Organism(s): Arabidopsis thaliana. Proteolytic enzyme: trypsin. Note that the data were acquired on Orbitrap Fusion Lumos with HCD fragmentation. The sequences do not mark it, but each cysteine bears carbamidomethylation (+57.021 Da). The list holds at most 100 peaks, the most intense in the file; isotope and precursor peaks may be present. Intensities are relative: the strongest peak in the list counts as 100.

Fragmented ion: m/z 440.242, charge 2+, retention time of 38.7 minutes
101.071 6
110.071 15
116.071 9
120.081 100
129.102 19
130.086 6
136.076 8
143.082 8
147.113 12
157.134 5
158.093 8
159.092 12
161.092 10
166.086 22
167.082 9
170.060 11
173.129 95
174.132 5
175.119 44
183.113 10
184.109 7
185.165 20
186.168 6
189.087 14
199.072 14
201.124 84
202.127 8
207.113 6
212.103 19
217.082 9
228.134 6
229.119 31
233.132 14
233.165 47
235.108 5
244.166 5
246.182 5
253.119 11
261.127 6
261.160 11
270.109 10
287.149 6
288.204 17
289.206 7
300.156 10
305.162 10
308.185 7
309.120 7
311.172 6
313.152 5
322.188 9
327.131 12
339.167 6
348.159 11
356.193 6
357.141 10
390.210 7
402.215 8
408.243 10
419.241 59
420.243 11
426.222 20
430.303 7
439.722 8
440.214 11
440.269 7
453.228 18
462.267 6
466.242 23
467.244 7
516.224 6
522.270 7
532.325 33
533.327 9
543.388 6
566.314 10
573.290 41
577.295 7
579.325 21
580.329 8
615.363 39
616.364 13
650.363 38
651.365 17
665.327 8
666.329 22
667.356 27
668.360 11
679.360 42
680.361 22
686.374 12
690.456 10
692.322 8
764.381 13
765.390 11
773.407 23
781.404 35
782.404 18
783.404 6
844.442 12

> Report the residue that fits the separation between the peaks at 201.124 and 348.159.
The gap equals 147.035 and corresponds to methionine (M) with oxidation, which has a residue mass of 147.035.

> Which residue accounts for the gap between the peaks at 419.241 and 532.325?
The spacing of 113.084 matches leucine or isoleucine (L/I), whose residue mass is 113.084.

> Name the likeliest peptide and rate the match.
* SLM(ox)IPFR (prob. 95%)

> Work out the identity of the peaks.
m/z 120.08: imm(F)
m/z 158.09: y1-NH3
m/z 173.13: a2
m/z 174.13: a2 13C
m/z 175.12: y1
m/z 183.11: b2-H2O
m/z 201.12: b2
m/z 202.13: b2 13C
m/z 305.16: y2-NH3
m/z 322.19: y2
m/z 348.16: b3
m/z 402.22: y3-NH3
m/z 408.24: precursor-CH4SO^2
m/z 419.24: y3
m/z 420.24: y3 13C
m/z 532.33: y4
m/z 533.33: y4 13C
m/z 615.36: y5-CH4SO
m/z 616.36: y5-CH4SO 13C
m/z 679.36: y5
m/z 680.36: y5 13C
Probable co-eluting peptide: FIDTASIFGHGR, 3+, precursor 440.90. Ions: b2 261.16, y4 426.22, y5 573.29, y6 686.37, y7 773.41, y8 844.44